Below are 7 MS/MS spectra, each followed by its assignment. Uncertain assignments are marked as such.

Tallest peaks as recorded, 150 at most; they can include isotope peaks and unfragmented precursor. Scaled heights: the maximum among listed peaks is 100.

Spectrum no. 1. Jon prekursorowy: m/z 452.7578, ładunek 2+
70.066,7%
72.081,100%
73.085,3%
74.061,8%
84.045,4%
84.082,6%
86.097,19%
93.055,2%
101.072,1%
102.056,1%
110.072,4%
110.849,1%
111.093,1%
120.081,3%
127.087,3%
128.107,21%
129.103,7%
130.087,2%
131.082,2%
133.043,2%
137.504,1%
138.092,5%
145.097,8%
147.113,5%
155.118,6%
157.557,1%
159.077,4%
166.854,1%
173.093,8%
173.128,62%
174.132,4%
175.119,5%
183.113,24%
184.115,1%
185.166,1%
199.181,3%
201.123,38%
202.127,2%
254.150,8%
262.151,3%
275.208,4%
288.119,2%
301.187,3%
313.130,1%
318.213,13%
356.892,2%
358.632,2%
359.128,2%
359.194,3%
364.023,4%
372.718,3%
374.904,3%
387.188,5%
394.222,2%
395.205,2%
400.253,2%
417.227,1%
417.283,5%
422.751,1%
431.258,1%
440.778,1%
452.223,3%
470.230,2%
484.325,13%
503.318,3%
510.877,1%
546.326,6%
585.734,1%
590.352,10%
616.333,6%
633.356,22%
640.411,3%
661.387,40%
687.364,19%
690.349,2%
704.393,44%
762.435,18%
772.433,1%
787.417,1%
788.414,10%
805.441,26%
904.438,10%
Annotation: 147.11 [y1 +K]; 318.21 [y2 +K[+43.0058]]; 417.28 [y3 +V]; 546.33 [y4 +E]; 633.36 [y5 +S]; 704.39 [y6 +A]; 805.44 [y7 +T]; 201.12 [b2 +VT]; 359.19 [b4 +AS]; 129.10 [y1-H2O]; 130.09 [y1-NH3]; 301.19 [y2-NH3]; 400.25 [y3-NH3]; 616.33 [y5-NH3]; 687.36 [y6-NH3]; 788.41 [y7-NH3]; 394.22 [y7-H2O 2+]; 183.11 [b2-H2O]; 254.15 [b3-H2O]; 173.13 [a2]; 131.08 [internal AS-CO]; 145.10 [internal TA-CO]; 159.08 [internal AS]; 173.09 [internal TA]; 288.12 [internal ASE]; 387.19 [internal ASEV]; 72.08 [imm(V)]; 74.06 [imm(T)]; 84.05 [imm(E-H2O)]; 84.08 [imm(K-NH3)]; 102.06 [imm(E)]; 73.09 [imm(V) M+1]; 174.13 [a2 M+1]; 184.12 [b2-H2O M+1]; 202.13 [b2 M+1]
Putative peptide: VTASEVK[+43.0058]K, 90%
Monoisotopic mass: 903.5025 Da
Source protein: Dihydrolipoyl dehydrogenase (lpdG, Q9I3D1)
Protein positions: 245-252
Organism: Pseudomonas aeruginosa

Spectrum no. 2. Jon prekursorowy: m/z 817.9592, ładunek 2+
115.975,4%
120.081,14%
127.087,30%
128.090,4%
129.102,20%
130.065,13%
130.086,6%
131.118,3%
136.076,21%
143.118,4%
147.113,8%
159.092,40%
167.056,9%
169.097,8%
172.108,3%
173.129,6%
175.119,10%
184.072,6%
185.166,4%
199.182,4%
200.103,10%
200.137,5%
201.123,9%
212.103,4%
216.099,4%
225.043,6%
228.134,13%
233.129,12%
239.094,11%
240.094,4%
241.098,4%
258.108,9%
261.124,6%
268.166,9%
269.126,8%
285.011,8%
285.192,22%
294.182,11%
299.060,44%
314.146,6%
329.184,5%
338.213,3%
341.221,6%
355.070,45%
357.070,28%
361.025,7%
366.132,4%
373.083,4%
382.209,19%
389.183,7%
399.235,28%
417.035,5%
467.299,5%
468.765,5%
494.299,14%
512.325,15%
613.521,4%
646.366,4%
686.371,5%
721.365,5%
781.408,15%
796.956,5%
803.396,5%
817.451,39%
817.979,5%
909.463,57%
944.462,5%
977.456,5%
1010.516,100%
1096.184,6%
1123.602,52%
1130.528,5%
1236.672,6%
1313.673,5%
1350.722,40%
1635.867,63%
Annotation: 147.11 [y1 +K]; 294.18 [y2 +F]; 494.30 [y4 +TV]; 781.41 [y7 +GTE]; 909.46 [y9 +GA]; 1010.52 [y10 +T]; 1123.60 [y11 +L]; 1236.67 [y12 +L]; 1350.72 [y13 +N]; 285.19 [b2 +LK[+43.0058]]; 399.24 [b3 +N]; 512.33 [b4 +L]; 129.10 [y1-H2O]; 130.09 [y1-NH3]; 268.17 [b2-NH3]; 382.21 [b3-NH3]; 173.13 [internal TV-CO]; 201.12 [internal TV]; 228.13 [internal NL]; 341.22 [internal NLL]; 120.08 [imm(F)]
Putative peptide: LK[+43.0058]NLLTGAGTETVFK, 90%
Monoisotopic mass: 1633.9039 Da
Source protein: Elongation factor P (efp, Q9HZZ2)
Protein positions: 41-55
Organism: Pseudomonas aeruginosa

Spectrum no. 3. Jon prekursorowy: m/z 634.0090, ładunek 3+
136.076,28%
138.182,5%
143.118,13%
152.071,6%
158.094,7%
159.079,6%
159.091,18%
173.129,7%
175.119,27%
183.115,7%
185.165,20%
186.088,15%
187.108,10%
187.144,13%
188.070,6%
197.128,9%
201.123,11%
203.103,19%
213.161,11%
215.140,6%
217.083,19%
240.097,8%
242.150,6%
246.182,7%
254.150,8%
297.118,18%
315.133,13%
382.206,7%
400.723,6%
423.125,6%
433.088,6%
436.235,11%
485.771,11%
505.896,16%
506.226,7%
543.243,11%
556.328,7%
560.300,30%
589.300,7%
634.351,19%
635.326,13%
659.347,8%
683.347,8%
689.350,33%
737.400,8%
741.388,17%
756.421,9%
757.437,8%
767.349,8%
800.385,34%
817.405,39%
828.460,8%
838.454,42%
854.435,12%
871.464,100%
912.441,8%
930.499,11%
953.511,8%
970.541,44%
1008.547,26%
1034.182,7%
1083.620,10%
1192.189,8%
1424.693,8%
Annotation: 246.18 [y2 +VK]; 560.30 [y5 +GQE]; 689.35 [y6 +E]; 817.41 [y7 +Q]; 930.50 [y8 +L]; 556.33 [b4]; 756.42 [b6 +VT]; 871.46 [b7 +D]; 436.24 [b7 2+]; 970.54 [b8 +V]; 485.77 [b8 2+]; 1083.62 [b9 +L]; 800.39 [y7-NH3]; 854.44 [b7-NH3]; 953.51 [b8-NH3]; 158.09 [internal GQ-CO]; 173.13 [internal VT-CO]; 183.12 [internal VT-H2O]; 185.17 [internal VL-CO]; 186.09 [internal GQ]; 201.12 [internal VT]; 213.16 [internal VL]; 217.08 [internal TD]; 242.15 [internal LQ]; 297.12 [internal QEG-H2O]; 315.13 [internal QEG]
Putative peptide: RIDK[+43.0058]VTDVLQEGQEVK, 90%
Monoisotopic mass: 1899.0062 Da
Source protein: Polyribonucleotide nucleotidyltransferase (pnp, Q9HV59)
Protein positions: 659-674
Organism: Pseudomonas aeruginosa

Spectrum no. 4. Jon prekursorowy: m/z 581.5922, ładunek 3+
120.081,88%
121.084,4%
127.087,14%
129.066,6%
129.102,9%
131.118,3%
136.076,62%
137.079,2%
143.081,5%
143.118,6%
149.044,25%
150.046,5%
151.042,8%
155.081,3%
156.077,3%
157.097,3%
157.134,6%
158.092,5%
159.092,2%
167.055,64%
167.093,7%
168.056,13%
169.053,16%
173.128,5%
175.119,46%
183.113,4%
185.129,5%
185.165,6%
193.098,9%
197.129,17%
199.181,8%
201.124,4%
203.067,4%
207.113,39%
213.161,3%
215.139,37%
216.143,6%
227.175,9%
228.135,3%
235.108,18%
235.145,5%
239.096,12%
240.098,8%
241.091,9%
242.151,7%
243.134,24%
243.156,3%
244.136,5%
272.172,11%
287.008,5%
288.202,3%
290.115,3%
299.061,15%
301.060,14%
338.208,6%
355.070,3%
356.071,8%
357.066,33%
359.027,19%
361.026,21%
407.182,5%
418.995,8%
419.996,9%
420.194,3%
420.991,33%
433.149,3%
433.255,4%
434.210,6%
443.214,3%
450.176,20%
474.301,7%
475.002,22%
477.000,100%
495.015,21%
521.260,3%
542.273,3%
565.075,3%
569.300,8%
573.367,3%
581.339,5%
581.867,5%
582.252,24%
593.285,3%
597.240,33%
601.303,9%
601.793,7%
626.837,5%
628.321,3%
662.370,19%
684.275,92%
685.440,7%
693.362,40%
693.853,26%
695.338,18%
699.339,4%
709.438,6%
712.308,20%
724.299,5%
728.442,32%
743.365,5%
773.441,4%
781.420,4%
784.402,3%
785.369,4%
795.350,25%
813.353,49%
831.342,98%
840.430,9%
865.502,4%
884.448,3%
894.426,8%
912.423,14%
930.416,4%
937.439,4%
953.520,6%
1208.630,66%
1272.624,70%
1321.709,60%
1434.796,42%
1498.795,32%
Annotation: 175.12 [y1 +R]; 450.18 [y3 +C[+57.0215]D]; 597.24 [y4 +F]; 684.28 [y5 +S]; 831.34 [y6 +F]; 930.42 [y7 +V]; 143.08 [b2 +AA]; 290.12 [b3 +M[+15.9949]]; 712.31 [b6 +H[+57.0215]LD]; 813.35 [b7 +T]; 407.18 [b7 2+]; 912.42 [b8 +V]; 158.09 [y1-NH3]; 433.15 [y3-NH3]; 795.35 [b7-H2O]; 120.08 [imm(F)]; 121.08 [imm(F) M+1]
Putative peptide: AAM[+15.9949]H[+57.0215]LDTVFSFC[+57.0215]DR, 45% / AAM[+15.9949]HLD[+57.0215]TVFSFC[+57.0215]DR, 25%

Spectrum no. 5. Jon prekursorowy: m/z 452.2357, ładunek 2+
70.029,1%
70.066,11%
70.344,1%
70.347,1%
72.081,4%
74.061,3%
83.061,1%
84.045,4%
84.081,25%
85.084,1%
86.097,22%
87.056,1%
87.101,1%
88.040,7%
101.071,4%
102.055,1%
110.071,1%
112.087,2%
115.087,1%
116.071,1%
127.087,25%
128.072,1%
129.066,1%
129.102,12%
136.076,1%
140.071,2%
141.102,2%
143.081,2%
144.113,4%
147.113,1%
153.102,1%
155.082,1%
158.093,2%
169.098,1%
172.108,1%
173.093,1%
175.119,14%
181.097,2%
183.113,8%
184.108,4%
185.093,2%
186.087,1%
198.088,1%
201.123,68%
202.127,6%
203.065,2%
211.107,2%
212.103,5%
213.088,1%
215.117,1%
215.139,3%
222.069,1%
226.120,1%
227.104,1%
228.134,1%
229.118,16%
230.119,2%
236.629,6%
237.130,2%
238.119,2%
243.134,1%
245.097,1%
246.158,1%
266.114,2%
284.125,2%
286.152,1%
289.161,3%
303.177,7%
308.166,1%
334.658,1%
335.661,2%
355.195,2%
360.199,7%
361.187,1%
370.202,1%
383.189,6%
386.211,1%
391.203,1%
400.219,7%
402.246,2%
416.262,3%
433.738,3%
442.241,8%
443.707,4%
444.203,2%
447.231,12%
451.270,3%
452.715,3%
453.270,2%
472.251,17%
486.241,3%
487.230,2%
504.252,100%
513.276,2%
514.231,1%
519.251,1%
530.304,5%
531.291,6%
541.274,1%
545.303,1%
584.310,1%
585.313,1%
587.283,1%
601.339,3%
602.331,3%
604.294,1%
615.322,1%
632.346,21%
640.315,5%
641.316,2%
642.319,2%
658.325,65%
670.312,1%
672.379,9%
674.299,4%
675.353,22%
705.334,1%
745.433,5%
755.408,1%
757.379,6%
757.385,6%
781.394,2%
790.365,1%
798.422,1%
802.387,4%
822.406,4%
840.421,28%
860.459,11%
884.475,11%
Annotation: 175.12 [y1 +R]; 447.23 [y4 +NGT]; 504.25 [y5 +G]; 632.35 [y6 +K]; 360.20 [y7 2+ +S]; 185.09 [b2 +PS]; 400.22 [b4 +SK]; 158.09 [y1-NH3]; 215.12 [y4-H2O 2+]; 486.24 [y5-H2O]; 487.23 [y5-NH3]; 615.32 [y6-NH3]; 308.17 [y6-NH3 2+]; 383.19 [b4-NH3]; 70.07 [imm(P)]; 74.06 [imm(T)]; 84.08 [imm(K-NH3)]; 87.06 [imm(N)]; 112.09 [imm(R-NH3)]; 85.08 [imm(K-NH3) M+1]
Putative peptide: PSSKGNGTR, 45%

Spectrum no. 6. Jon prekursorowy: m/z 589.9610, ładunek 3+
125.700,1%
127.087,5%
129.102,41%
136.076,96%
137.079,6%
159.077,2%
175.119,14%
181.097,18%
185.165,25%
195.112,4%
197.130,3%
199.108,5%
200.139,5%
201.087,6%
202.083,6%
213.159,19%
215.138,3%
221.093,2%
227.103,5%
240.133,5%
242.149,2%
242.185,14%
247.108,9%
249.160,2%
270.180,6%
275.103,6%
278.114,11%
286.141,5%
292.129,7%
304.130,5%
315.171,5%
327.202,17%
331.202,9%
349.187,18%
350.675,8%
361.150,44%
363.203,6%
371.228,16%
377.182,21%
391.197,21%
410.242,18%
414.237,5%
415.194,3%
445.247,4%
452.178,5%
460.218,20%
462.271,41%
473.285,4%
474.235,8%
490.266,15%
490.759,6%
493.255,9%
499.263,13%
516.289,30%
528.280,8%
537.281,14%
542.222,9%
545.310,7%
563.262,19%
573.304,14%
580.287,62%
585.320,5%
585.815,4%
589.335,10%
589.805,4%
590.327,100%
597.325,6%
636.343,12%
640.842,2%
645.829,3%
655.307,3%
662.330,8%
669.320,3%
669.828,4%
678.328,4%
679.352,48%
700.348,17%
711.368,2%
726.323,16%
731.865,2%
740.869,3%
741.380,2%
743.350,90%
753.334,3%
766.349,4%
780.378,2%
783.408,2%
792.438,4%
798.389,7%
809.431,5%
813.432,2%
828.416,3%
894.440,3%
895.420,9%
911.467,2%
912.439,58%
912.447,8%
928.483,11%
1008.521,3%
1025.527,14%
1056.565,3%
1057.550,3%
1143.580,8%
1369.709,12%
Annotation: 175.12 [y1 +R]; 493.26 [y3 +K[+43.0058]M[+15.9949]]; 580.29 [y4 +S]; 743.35 [y5 +Y]; 242.19 [b2 +LK]; 371.23 [b3 +E]; 597.33 [b5 +PE]; 711.37 [b6 +N]; 912.44 [b8 +SN]; 1025.53 [b9 +I]; 516.29 [y4-CH4SO]; 563.26 [y4-NH3]; 679.35 [y5-CH4SO]; 726.32 [y5-NH3]; 792.44 [y6-CH4SO]; 894.44 [b8-H2O]; 895.42 [b8-NH3]; 391.20 [internal NIY]; 542.22 [internal PENSN]; 655.31 [internal PENSNI]; 136.08 [imm(Y)]; 137.08 [imm(Y) M+1]
Putative peptide: LKEPENSNIYSK[+43.0058]M[+15.9949]R, 90%
Monoisotopic mass: 1766.8621 Da

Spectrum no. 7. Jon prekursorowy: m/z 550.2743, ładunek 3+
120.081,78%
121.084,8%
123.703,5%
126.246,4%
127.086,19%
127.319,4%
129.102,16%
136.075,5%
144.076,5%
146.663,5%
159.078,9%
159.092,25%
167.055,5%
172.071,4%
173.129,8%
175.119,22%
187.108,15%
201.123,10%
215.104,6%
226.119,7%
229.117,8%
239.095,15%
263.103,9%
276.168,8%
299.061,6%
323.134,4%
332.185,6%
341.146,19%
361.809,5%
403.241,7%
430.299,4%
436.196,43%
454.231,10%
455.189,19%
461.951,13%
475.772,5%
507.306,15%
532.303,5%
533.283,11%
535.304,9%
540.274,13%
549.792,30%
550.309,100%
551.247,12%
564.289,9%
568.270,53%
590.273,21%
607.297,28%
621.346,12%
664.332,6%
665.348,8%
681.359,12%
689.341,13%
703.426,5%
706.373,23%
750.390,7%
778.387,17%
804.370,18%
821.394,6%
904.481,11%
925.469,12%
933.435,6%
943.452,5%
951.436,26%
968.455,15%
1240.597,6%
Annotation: 175.12 [y1 +R]; 276.17 [y2 +T]; 436.20 [y3 +C[+57.0215]]; 607.30 [y4 +K[+43.0058]]; 706.37 [y5 +V]; 821.39 [y6 +D]; 968.46 [y7 +F]; 455.19 [b5]; 568.27 [b6 +I]; 681.36 [b7 +I]; 943.45 [b9 +FD]; 590.27 [y4-NH3]; 689.34 [y5-NH3]; 804.37 [y6-NH3]; 951.44 [y7-NH3]; 323.13 [b4-NH3]; 664.33 [b7-NH3]; 540.27 [a6]; 187.11 [internal DV-CO]; 201.12 [internal DI-CO]; 215.10 [internal DV]; 226.12 [internal PGA]; 229.12 [internal DI]; 263.10 [internal FD]; 341.15 [internal PGAD]; 454.23 [internal PGADI]; 120.08 [imm(F)]; 121.08 [imm(F) M+1]
Putative peptide: NPGADIIFDVK[+43.0058]C[+57.0215]TR, 90%
Monoisotopic mass: 1647.8039 Da
Source protein: Phosphomannomutase/phosphoglucomutase (algC, P26276)
Protein positions: 275-288
Organism: Pseudomonas aeruginosa

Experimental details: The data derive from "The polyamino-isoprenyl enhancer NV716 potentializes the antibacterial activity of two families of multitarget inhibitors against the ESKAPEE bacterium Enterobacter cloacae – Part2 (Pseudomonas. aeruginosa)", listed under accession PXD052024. Taxonomy: Pseudomonas aeruginosa BWHPSA046. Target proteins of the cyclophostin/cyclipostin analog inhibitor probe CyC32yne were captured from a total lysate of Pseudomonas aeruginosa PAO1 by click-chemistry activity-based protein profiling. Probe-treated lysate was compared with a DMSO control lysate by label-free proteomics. The digest was prepared with trypsin. Instrument used: Q Exactive Plus. Peaks come from MaxQuant's processed lists, in which most multiply charged fragments are given as 1+.